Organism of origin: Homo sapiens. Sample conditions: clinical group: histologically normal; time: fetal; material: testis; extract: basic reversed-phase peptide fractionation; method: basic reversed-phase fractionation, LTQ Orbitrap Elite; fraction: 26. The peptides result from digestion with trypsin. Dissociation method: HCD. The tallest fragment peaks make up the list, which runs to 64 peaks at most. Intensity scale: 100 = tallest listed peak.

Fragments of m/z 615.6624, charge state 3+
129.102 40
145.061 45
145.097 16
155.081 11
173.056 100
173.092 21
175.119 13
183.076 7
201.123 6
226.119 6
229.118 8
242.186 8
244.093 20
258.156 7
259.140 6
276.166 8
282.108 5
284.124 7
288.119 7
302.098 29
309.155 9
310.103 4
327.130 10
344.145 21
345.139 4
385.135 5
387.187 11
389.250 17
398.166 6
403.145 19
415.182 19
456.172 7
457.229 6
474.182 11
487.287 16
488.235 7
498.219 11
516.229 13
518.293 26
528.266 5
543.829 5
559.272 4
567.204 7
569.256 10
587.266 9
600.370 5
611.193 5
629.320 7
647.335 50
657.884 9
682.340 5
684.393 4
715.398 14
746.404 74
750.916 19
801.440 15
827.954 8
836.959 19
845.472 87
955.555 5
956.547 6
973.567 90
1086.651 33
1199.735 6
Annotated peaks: 175.12 (y1); 276.17 (y2); 389.25 (y3); 518.29 (y4); 647.34 (y5); 746.40 (y6); 845.47 (y7); 973.57 (y8); 487.29 (y8++); 1086.65 (y9); 543.83 (y9++); 1199.74 (y10); 600.37 (y10++); 657.88 (y11++); 715.40 (y12++); 750.92 (y13++); 801.44 (y14++); 836.96 (y15++); 173.06 (b1); 244.09 (b2); 345.14 (b3); 258.16 (y2-H2O); 259.14 (y2-NH3); 629.32 (y5-H2O); 955.56 (y8-H2O); 956.55 (y8-NH3); 827.95 (y15-H2O++); 327.13 (b3-H2O); 398.17 (b4-H2O); 145.06 (a1); 145.10 (internal-AT-CO); 155.08 (internal-AT-H2O); 173.09 (internal-AT); 201.12 (internal-DL-CO); 229.12 (internal-DL); 242.19 (internal-IK); 288.12 (internal-TAD); 302.10 (internal-ADD); 344.15 (internal-DDL); 403.15 (internal-TADD); 415.18 (internal-ADDL); 457.23 (internal-DDLI)
Candidate: (+43.01)-EATADDLIKVVEELTR (99%)
Modifications: carbamylation on the N-terminus; Calculated mass: 1843.9527 Da; Mass error: +6.8 ppm; Share of listed intensity explained: 83%; Bonds covered: 15 of 15; Taxon: Homo sapiens; Measured neutral mass: 1843.965 Da